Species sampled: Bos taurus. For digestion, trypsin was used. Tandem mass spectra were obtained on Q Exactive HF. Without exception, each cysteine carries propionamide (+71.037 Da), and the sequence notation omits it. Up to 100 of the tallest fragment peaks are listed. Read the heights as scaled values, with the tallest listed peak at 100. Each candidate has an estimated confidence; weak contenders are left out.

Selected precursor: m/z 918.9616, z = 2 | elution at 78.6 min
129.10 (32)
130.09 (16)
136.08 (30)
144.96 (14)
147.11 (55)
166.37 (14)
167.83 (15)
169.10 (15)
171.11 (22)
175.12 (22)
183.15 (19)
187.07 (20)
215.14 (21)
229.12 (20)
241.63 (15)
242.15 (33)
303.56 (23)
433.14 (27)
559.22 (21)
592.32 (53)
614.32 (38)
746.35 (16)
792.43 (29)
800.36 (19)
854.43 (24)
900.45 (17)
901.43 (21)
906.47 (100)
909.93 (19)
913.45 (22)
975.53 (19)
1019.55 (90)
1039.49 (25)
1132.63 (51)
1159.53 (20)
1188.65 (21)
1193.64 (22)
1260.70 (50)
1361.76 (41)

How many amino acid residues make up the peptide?
Length: 17 residues.

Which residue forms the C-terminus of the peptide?
Lysine, written K.

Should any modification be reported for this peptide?
No modifications to list.

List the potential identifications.
1. GTGEMTQLLNSLCTAVK, 0.99

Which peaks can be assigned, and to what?
  129.10 y1-H2O
  130.09 y1-NH3
  147.11 y1
  171.11 int AV
  187.07 int GE
  242.15 int QL
  559.22 b6-H2O
  592.32 y5
  792.43 y7
  800.36 b8-H2O
  906.47 y8
  913.45 b9-H2O
  1019.55 y9
  1132.63 y10
  1260.70 y11
  1361.76 y12

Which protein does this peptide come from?
Fructose-1,6-bisphosphatase 1 (FBP1, Q3SZB7), residues 27 to 43; the same sequence is also encoded elsewhere (other genes: 1).

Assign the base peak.
The ion y8 gives the peak at m/z 906.47; it corresponds to the last 8 residues (NSLCTAVK), charge 1+.

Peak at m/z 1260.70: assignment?
Assignment for m/z 1260.70: y11, i.e. the last 11 residues (QLLNSLCTAVK), charge 1+.